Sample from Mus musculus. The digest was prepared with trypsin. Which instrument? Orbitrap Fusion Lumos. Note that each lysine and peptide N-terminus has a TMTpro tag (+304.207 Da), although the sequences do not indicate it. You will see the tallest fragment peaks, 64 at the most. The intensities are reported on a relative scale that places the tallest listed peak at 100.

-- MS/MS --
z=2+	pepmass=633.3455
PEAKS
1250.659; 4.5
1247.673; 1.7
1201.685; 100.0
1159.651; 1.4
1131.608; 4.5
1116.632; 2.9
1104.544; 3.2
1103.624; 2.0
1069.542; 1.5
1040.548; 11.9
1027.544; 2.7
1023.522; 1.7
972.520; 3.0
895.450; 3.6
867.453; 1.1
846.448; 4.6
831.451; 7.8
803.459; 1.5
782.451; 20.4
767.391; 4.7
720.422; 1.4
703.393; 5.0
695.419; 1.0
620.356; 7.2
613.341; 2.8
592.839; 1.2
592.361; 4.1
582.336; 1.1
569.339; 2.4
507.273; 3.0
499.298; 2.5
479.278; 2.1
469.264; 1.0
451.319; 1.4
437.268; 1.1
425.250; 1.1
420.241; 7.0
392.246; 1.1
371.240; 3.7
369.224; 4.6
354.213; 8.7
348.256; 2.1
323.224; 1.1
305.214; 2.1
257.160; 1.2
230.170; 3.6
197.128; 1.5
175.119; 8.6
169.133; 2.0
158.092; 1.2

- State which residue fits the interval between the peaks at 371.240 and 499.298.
  The gap comes to 128.058. The residue that fits is glutamine (Q), residue mass 128.059.

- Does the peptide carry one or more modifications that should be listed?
  Yes, it carries oxidation on M4.

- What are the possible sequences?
  DSLM[Oxidation]QPVR (0.99)

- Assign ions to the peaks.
  175.119 y1; 371.240 y3; 499.298 y4; 846.448 y7; 420.241 b1; 507.273 b2; 620.356 b3; 767.391 b4; 895.450 b5; 158.092 y1-NH3; 257.160 y2-NH3; 354.213 y3-NH3; 582.336 y5-CH4SO; 695.419 y6-CH4SO; 782.451 y7-CH4SO; 703.393 b4-CH4SO; 831.451 b5-CH4SO; 392.246 a1; 479.278 a2; 592.361 a3; 867.453 a5; 305.214 whole tag

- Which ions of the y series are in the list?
  y1, y3, y4 and y7.

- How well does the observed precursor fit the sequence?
  The calculated m/z equals 633.3458; accordingly, the error equals -0.4 ppm.